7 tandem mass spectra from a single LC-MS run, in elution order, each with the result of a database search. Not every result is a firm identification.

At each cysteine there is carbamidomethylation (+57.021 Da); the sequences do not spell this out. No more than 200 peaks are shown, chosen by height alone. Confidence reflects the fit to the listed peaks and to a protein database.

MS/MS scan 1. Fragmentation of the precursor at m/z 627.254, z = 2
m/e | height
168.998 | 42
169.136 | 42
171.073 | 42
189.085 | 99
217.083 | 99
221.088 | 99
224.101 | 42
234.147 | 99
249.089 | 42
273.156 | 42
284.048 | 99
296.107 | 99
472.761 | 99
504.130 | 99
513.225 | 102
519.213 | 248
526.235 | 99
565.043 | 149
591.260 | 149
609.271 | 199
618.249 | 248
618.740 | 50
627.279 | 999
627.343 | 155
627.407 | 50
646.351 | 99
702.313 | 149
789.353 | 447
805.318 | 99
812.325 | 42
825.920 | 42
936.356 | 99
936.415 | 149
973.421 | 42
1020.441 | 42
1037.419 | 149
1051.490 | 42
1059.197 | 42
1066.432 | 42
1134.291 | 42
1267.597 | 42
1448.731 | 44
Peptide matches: {"DTTM[Oxidation]SSYMSSK": "90%"}
Monoisotopic mass: 1252.4952 Da
Cleavages seen: 4 of 10
Precursor neutral mass: 1252.493 Da
Peak assignments: 789.353 y7+; 519.213 y9++; 618.249 p-H2O++; 702.313 y6+; 1037.419 y9+; 189.085 a2+; 217.083 b2+; 234.147 y2+; 618.740 p-NH3++; 249.089 TM[Oxidation] internal

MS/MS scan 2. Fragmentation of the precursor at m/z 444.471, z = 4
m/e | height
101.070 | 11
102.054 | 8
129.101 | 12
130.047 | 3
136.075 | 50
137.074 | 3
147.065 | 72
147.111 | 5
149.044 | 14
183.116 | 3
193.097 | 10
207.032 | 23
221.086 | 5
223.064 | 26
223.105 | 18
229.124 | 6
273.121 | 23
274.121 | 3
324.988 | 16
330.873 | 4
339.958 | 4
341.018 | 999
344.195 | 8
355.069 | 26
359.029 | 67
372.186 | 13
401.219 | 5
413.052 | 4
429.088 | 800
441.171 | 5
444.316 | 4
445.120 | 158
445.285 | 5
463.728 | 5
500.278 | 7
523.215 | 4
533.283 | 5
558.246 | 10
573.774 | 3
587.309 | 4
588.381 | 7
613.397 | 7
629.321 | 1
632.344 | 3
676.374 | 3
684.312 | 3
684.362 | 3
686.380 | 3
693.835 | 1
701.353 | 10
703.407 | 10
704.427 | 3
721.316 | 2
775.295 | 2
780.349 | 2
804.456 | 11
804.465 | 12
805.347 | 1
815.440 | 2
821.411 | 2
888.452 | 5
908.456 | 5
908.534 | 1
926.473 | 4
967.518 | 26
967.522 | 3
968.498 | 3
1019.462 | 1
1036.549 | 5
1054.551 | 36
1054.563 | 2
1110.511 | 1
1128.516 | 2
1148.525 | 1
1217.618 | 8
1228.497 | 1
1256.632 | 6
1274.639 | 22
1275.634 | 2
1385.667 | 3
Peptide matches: {"SGQVEGYSYTDANKKK": "90%"}
Monoisotopic mass: 1773.8533 Da
Cleavages seen: 10 of 15
Precursor neutral mass: 1773.855 Da
Peak assignments: 136.075 imm(Y); 1054.551 y9+; 967.518 y8+; 273.121 b3+; 1274.639 y11+; 372.186 b4+; 129.101 y1-H2O+; 804.456 y7+; 101.070 imm(Q); 558.246 b6+; 703.407 y6+; 1217.618 y10+; 102.054 imm(E); 344.195 a4+; 588.381 y5+; 1256.632 y11-H2O+; 147.111 y1+; 1036.549 y9-H2O+; 274.121 b3+ M+1; 686.380 y6-NH3+; 1385.667 y12-H2O+; 1275.634 y11+ M+1; 721.316 b7+; 693.835 y12-NH3++

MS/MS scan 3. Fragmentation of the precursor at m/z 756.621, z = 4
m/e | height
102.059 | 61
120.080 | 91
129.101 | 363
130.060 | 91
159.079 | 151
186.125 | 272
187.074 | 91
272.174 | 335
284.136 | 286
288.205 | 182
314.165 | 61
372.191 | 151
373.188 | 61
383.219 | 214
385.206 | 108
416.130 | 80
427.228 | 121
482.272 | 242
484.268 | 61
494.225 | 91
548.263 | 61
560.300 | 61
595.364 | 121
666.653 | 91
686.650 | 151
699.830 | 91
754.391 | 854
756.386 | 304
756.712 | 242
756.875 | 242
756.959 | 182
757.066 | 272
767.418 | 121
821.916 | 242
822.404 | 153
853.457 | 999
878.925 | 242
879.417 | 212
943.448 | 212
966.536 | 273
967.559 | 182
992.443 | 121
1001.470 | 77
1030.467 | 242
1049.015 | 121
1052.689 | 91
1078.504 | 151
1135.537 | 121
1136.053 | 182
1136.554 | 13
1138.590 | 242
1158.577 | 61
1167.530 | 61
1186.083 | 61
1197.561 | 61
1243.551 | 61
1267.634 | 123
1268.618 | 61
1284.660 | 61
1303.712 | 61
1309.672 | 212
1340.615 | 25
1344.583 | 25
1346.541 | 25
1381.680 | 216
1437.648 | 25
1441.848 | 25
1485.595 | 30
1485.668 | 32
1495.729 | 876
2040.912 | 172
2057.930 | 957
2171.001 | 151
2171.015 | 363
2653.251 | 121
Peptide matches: {"DAGKPWVVIGDENFGEGSSREHAALEPR": "90%"}
Monoisotopic mass: 3022.4533 Da
Cleavages seen: 11 of 27
Precursor neutral mass: 3022.455 Da
Peak assignments: 853.457 b8+; 2057.930 y19+; 1495.729 y14+; 754.391 b7+; 2171.015 y20+; 272.174 y2+; 966.536 b9+; 186.125 GK internal; 821.916 y15++; 878.925 y16++; 1138.590 b11+; 1381.680 b13+; 1309.672 y12+; 943.448 y17++; 2040.912 y19-NH3+; 159.079 a2+; 372.191 b4+; 686.650 y19+++; 1267.634 b12+; 427.228 b8++; 595.364 PWVVI internal; 992.443 y18-NH3++; 1135.537 y21++; 120.080 imm(F); 187.074 b2+; 548.263 y15+++

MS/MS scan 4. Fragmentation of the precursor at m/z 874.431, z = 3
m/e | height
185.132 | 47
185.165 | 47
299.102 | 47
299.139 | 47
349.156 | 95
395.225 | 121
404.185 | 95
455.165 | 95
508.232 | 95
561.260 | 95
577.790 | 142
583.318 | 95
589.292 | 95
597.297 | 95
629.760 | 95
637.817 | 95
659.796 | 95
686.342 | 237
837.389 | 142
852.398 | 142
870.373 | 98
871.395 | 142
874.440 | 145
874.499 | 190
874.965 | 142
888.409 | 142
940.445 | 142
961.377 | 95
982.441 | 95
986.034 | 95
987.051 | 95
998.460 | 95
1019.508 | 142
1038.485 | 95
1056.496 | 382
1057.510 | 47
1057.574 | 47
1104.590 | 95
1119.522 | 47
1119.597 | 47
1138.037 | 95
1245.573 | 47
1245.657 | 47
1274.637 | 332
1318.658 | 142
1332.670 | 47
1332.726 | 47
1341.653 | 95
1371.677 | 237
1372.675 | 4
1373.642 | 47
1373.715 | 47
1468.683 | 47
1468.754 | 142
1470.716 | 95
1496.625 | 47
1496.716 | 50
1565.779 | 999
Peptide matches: {"SAPSSQSGSVPAPPPPPPADIFSESSK": "60%"}
Precursor neutral mass: 2620.271 Da
Peak assignments: 1565.779 y15+; 1056.496 b12+; 1274.637 y12+; 1371.677 y13+; 686.342 y13++; 888.409 b10+; 589.292 y11++; 637.817 y12++; 1038.485 b12-H2O+; 1372.675 y13+ M+1

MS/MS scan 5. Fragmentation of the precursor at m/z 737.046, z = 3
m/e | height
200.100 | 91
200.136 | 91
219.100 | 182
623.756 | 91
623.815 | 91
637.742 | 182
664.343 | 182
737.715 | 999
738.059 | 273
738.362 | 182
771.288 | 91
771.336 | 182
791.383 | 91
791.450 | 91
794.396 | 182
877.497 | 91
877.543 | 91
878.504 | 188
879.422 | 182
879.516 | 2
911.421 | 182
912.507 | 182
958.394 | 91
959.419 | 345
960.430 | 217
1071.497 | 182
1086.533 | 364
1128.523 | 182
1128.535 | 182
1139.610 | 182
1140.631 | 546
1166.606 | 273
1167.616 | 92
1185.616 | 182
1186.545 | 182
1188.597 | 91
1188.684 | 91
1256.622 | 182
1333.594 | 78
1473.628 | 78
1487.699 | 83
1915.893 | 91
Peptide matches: {"STARPGADSDLGGFGGLFDLKK": "60%"}
Precursor neutral mass: 2208.116 Da
Peak assignments: 911.421 b19++; 1071.497 b11+; 1128.523 b12+; 200.100 b4-NH3++; 877.497 y8+

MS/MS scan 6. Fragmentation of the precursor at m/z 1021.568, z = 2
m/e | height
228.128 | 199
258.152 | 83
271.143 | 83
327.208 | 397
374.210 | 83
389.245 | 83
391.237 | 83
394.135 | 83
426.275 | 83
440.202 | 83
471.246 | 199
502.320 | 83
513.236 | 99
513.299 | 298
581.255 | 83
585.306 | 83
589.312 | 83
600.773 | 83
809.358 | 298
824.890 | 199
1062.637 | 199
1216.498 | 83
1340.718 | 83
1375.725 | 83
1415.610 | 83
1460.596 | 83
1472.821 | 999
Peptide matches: {"NLVVSGPPESLYGLNLTLR": "90%"}
Monoisotopic mass: 2041.1208 Da
Cleavages seen: 6 of 18
Precursor neutral mass: 2041.121 Da
Peak assignments: 1472.821 y13+; 327.208 b3+; 513.299 b5+; 1062.637 y9+; 389.245 y3+; 426.275 b4+

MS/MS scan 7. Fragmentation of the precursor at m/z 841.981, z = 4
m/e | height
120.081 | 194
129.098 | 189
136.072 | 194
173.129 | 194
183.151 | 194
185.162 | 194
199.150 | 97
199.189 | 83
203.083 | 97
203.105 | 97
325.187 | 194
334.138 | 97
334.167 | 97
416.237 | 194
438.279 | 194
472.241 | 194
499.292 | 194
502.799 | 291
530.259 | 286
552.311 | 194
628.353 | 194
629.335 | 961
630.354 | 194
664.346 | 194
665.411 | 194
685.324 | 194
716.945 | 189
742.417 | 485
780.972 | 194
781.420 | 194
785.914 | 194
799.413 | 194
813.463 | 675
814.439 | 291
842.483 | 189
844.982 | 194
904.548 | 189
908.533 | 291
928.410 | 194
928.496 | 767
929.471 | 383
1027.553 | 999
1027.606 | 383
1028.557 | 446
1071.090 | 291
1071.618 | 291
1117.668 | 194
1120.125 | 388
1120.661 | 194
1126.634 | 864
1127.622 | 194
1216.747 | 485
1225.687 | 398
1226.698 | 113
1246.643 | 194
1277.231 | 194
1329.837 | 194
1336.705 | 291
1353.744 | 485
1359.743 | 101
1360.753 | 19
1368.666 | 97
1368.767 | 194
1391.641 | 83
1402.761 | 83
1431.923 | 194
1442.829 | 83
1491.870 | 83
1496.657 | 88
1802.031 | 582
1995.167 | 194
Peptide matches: {"IVKHALEIVNVLTEQNPIQVVVDAIVNSGPR": "90%"}
Monoisotopic mass: 3363.8878 Da
Cleavages seen: 14 of 30
Precursor neutral mass: 3363.895 Da
Peak assignments: 1027.553 y10+; 629.335 y6+; 1126.634 y11+; 928.496 y9+; 813.463 y8+; 1802.031 b16+; 742.417 y7+; 1216.747 b11+; 1353.744 y13+; 1028.557 y10+ M+1; 1225.687 y12+; 1120.125 b20++; 1336.705 y13-NH3+; 530.259 y5+; 185.162 a2+; 325.187 NPI internal; 472.241 LTEQ internal; 665.411 b12++; 1117.668 b10+; 1329.837 b12+; 1368.767 b25++; 1995.167 b18-NH3+; 904.548 b8+; 1226.698 y12+ M+1

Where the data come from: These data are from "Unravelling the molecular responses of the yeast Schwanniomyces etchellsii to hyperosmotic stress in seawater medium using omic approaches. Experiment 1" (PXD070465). Conditions of this sample: organism: Schwanniomyces etchellsii; strain: CECT 11406; material: yeast cells. Enzymatic digestion was performed using trypsin. Mass spectrometer used: TripleTOF 6600+.